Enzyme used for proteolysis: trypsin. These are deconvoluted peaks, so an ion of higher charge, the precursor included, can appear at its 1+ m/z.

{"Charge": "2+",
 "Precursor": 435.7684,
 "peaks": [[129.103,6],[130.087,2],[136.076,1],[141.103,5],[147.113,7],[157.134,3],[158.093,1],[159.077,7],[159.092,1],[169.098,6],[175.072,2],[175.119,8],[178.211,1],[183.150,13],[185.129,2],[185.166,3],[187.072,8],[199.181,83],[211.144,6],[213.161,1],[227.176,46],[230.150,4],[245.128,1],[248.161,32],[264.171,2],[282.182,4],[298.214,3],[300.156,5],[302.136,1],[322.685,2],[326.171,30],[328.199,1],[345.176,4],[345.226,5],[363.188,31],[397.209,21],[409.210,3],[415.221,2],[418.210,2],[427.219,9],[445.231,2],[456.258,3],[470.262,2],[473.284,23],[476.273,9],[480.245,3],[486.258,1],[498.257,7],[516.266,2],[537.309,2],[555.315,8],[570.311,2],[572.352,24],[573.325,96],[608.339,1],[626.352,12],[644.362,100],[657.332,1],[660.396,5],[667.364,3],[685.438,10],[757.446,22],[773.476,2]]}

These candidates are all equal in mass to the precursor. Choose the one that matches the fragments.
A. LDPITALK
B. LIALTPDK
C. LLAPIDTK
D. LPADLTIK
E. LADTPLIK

C, LLAPIDTK.

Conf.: 99%
Peak annotations:
129.103  y1-H2O
130.087  y1-NH3
141.103  AP-CO internal
147.113  y1
157.134  LA-CO internal
169.098  AP internal
183.150  PI-CO internal
185.129  LA internal
199.181  a2
211.144  PI internal
227.176  b2
230.150  y2-H2O
248.161  y2
282.182  LAP internal
298.214  b3
322.685  y6(2+)
326.171  PID internal
345.176  y3-H2O
363.188  y3
397.209  APID internal
427.219  PIDT internal
476.273  y4
555.315  y5-H2O
573.325  y5
626.352  y6-H2O
644.362  y6
757.446  y7